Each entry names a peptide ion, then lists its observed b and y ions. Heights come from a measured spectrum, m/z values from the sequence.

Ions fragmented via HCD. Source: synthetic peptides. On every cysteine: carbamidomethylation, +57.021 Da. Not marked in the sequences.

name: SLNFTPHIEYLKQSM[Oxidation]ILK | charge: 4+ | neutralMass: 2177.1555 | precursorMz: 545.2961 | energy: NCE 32
Ion m/z	Height	ion
147.113	35	y1+
187.144	5	y3++
201.123	50	b2+
260.197	12	y2+
315.166	5	b3+
432.255	4	y7++
488.797	4	y8++
506.950	17	y12+++
539.301	69	y13+++
572.983	12	y14+++
607.348	16	y5+
622.006	11	y15+++
634.850	16	y10++
660.020	15	y16+++
691.392	17	y11++
722.385	3	b12++
735.407	24	y6+
759.921	38	y12++
808.447	100	y13++
858.971	30	y14++
863.502	13	y7+
932.505	4	y15++
1139.649	3	y9+
1268.692	6	y10+
1381.776	7	y11+

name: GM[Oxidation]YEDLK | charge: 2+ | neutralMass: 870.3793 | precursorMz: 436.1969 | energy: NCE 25
Ion m/z	Height	ion
147.113	8	y1+
205.064	25	b2+
260.197	39	y2+
334.169	1	y5++
368.127	3	b3+
375.224	8	y3+
407.686	11	y6++
497.170	1	b4+
504.266	12	y4+
612.197	3	b5+
667.330	100	y5+
725.281	1	b6+
814.365	1	y6+

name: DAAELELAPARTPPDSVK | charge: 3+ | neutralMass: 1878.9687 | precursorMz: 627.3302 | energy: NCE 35
Ion m/z	Height	ion
147.113	52	y1+
187.071	100	b2+
246.181	8	y2+
258.108	47	b3+
333.213	21	y3+
387.151	26	b4+
448.240	1	y4+
485.769	1	y9++
500.235	4	b5+
534.296	43	y10++
545.293	4	y5+
569.814	40	y11++
626.356	39	y12++
629.278	2	b6+
642.346	10	y6+
690.878	52	y13++
743.393	5	y7+
747.420	50	y14++
811.941	21	y15++
847.460	17	y16++
970.532	2	y9+
1067.584	27	y10+
1138.621	9	y11+
1251.706	3	y12+

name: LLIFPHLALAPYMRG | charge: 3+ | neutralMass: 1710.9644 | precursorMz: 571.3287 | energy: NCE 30
Ion m/z	Height	ion
227.175	78	b2+
312.152	33	y5++
347.671	18	y6++
564.803	56	y10++
613.329	100	y11++
623.297	57	y5+
686.863	38	y12++
694.334	38	y6+
743.405	39	y13++
799.947	24	y14++
807.418	40	y7+
878.455	67	y8+
991.539	31	y9+